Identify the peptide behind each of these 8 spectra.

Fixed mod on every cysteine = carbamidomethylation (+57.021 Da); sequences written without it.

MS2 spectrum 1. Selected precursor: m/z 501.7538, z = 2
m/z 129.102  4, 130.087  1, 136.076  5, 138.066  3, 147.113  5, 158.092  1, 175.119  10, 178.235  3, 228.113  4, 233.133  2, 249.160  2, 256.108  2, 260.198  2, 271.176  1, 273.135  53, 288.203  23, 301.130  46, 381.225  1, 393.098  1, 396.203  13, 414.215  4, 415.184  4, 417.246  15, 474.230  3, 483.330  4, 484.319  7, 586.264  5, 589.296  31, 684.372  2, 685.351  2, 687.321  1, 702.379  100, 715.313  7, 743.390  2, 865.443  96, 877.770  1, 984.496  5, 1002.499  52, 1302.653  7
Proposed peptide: HYIGDEIR - 99%
Fragment ions: y6 = 702.379, y7 = 865.443, a2 = 273.135, prec = 1002.499, b2 = 301.130, y5 = 589.296, y2 = 288.203, y3 = 417.246, b3-H2O = 396.203, y1 = 175.119, b6 = 715.313, b5 = 586.264, imm(Y) = 136.076, IGDE internal = 415.184, b3 = 414.215, y6-H2O = 684.372, y6-NH3 = 685.351, y1-NH3 = 158.092, y2-NH3 = 271.176

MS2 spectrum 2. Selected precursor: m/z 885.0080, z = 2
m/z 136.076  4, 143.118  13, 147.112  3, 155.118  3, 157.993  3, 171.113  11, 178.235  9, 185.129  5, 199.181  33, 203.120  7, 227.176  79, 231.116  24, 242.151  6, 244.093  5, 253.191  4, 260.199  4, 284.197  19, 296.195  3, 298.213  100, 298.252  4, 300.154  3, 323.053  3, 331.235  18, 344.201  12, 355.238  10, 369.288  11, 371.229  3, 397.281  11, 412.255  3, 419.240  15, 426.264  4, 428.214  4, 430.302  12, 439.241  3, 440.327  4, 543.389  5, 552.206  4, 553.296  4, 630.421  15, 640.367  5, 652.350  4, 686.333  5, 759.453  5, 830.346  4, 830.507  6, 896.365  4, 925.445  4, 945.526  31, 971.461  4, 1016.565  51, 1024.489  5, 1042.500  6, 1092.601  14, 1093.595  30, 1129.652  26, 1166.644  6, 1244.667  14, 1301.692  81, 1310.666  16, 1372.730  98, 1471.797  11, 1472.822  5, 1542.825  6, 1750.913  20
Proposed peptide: LLAVAGDLADAESLVALK - 99%
Fragment ions: b3 = 298.213, y14 = 1372.730, y13 = 1301.692, b2 = 227.176, y10 = 1016.565, a2 = 199.181, y9 = 945.526, y11 = 1129.652, LAV internal = 284.197, y3 = 331.235, y6 = 630.421, y12 = 1244.667, AV-CO internal = 143.118, y4 = 430.302, AV internal = 171.113, a4 = 369.288, b4 = 397.281, y15 = 1471.797, y8 = 830.507, AVA internal = 242.151, y16 = 1542.825, LA internal = 185.129, AGD internal = 244.093, y7 = 759.453, y5 = 543.389, b7 = 640.367, y2 = 260.199, y1 = 147.112, SLVA internal = 371.229, DLA internal = 300.154

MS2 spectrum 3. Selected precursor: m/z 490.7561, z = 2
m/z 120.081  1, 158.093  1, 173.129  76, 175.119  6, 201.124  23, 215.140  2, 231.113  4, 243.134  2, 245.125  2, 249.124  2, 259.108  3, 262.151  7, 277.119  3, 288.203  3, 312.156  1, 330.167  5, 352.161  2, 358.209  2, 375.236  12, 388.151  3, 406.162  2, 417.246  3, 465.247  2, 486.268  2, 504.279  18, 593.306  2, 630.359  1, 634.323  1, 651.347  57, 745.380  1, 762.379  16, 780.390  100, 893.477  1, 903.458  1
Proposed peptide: SLEFELSR - 99%
Fragment ions: y6 = 780.390, a2 = 173.129, y5 = 651.347, b2 = 201.124, y4 = 504.279, y6-H2O = 762.379, y3 = 375.236, y2 = 262.151, y1 = 175.119, b3 = 330.167, EF internal = 277.119, EFE-H2O internal = 388.151, EF-H2O internal = 259.108, EF-CO internal = 249.124, y4-H2O = 486.268, EFE internal = 406.162, y2-NH3 = 245.125, LE internal = 243.134, LE-CO internal = 215.140, y3-NH3 = 358.209, y7 = 893.477, y5-NH3 = 634.323, b3-H2O = 312.156, imm(F) = 120.081, y1-NH3 = 158.093

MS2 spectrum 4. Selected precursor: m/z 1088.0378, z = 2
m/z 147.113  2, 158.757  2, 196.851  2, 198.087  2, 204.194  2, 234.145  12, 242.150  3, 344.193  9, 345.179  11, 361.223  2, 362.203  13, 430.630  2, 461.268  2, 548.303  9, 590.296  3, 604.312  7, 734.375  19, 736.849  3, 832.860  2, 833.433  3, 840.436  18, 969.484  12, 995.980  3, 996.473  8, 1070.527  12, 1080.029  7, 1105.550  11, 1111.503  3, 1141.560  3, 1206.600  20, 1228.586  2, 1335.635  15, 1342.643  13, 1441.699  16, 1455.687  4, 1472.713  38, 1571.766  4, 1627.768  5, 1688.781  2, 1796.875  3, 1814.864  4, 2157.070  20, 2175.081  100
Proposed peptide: LAGFGSAVHETASNVGESVQSK - 99%
Fragment ions: prec = 2175.081, y14 = 1472.713, y12 = 1206.600, y7 = 734.375, b9 = 840.436, b15 = 1441.699, y13 = 1335.635, y3 = 362.203, b14 = 1342.643, b10 = 969.484, y2 = 234.145, b11 = 1070.527, y11 = 1105.550, y3-NH3 = 345.179, y5 = 548.303, y3-H2O = 344.193, b7 = 604.312, b17 = 1627.768, y15 = 1571.766, y14-NH3 = 1455.687, b12 = 1141.560, y14²⁺ = 736.849, b19-NH3 = 1796.875, b3 = 242.150, y8 = 833.433, y20²⁺ = 995.980, y4 = 461.268, b13 = 1228.586, y1 = 147.113

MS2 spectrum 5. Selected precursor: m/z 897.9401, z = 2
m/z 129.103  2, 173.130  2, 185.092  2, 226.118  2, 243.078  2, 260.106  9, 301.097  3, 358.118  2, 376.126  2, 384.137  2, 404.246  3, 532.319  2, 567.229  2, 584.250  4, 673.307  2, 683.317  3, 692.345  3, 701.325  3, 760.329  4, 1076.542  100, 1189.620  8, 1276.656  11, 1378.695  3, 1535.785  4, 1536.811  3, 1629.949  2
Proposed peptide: VCGTTSLPSSLCQSIGK - 90%
Fragment ions: y10 = 1076.542, y12 = 1276.656, b2 = 260.106, y11 = 1189.620, y15 = 1535.785, y6 = 692.345, b7-H2O = 701.325, y4 = 404.246, y5 = 532.319, y1-H2O = 129.103, CQS internal = 376.126, CQS-H2O internal = 358.118, PS internal = 185.092

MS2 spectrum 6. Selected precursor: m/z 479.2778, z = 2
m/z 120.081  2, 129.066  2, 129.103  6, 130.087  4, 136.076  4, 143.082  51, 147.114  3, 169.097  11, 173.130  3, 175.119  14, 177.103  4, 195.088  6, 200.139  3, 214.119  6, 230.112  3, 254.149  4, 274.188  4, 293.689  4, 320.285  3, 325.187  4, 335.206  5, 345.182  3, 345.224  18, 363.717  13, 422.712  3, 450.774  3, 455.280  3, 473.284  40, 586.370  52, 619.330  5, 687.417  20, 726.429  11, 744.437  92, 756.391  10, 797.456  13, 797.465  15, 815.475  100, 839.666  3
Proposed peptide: AAAGTLQAVR - 99%
Fragment ions: y8 = 815.475, y7 = 744.437, y5 = 586.370, b2 = 143.082, y4 = 473.284, y6 = 687.417, y3 = 345.224, y8-H2O = 797.465, y1 = 175.119, y7-H2O²⁺ = 363.717, y7-H2O = 726.429, b3 = 214.119, y6-H2O²⁺ = 335.206, y2 = 274.188, y5²⁺ = 293.689, AGT internal = 230.112, AG internal = 129.066

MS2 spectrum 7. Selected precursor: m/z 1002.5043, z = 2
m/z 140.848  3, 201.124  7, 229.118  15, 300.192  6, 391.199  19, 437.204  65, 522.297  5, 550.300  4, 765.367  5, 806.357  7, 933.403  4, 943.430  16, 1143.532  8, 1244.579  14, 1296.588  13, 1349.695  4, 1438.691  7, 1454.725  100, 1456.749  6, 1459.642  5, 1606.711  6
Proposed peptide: (pyro)-QPLDIPITSLHNSNQSEK - 90%
Fragment ions: y13 = 1454.725, b4 = 437.204, y8 = 943.430, LD internal = 229.118, y11 = 1244.579, y10 = 1143.532, y7 = 806.357, SL internal = 201.124

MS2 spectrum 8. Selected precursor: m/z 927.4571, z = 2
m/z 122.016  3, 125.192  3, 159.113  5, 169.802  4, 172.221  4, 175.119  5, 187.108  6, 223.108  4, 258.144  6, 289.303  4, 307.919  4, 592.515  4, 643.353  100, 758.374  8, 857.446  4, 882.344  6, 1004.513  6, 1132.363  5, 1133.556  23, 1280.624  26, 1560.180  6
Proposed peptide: SVASTQFEFVDPQSGVR - 99%
Fragment ions: y6 = 643.353, y11 = 1280.624, y10 = 1133.556, y7 = 758.374, b2 = 187.108, y9 = 1004.513, b3 = 258.144, y1 = 175.119, a2 = 159.113, y8 = 857.446

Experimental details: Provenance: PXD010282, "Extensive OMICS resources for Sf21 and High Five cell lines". The study's record names Spodoptera frugiperda and Trichoplusia ni. Cleaved with trypsin. Charge deconvolution was applied to those fragments whose charge was readable.